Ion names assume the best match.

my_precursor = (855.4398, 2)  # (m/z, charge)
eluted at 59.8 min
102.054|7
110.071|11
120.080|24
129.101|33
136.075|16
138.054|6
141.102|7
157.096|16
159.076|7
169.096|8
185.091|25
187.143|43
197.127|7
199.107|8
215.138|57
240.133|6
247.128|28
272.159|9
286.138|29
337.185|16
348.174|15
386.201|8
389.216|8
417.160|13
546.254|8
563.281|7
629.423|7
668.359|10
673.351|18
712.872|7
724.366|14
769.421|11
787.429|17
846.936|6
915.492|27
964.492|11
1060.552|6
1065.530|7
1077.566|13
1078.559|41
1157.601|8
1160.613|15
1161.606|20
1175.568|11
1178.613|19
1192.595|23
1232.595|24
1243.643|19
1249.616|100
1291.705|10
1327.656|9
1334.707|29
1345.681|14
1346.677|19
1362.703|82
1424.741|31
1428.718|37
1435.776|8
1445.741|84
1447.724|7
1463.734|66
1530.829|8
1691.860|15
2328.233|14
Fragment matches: 247.128 y2 +LD | 348.174 y3 +T | 1424.741 y12 | 712.872 y12++ | 185.091 b2 +SP | 286.138 b3 +T | 546.254 b5 +PY | 787.429 b7 +KI | 915.492 b8 +Q | 1078.559 b9 +Y | 1192.595 b10 +N | 1249.616 b11 +G | 1362.703 b12 +L | 1463.734 b13 +T | 769.421 b7-H2O | 1060.552 b9-H2O | 1175.568 b10-NH3 | 1232.595 b11-NH3 | 1345.681 b12-NH3 | 1445.741 b13-H2O | 157.096 a2 | 1334.707 a12 | 187.143 int LT-CO | 197.127 int LT-H2O | 199.107 int PT | 215.138 int LT | 272.159 int GLT | 386.201 int NGLT | 389.216 int PYK | 136.075 imm. Y | 1346.677 b12-NH3 isotope
Putative peptide: SPTPYKIQYNGLTLD
Match confidence: 99%
Could also be: none close
Precursor mass error: -1.3 ppm; Cleavages seen: 10 of 14; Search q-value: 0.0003; From protein: protein-tyrosine-phosphatase (PTPRS, E1BIU8); Position in protein: 1104-1118; Taxon: Bos taurus; Neutral mass: 1708.865 Da; Order not shown by the fragments: S1-P2, P4-Y5, K6-I7, L14-D15

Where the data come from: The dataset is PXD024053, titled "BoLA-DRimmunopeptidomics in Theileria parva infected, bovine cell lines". Sample from Bos taurus. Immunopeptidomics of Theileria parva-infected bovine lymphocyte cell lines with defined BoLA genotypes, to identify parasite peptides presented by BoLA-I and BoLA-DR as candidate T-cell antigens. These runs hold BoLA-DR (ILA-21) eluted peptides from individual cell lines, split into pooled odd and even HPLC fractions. Protease: none.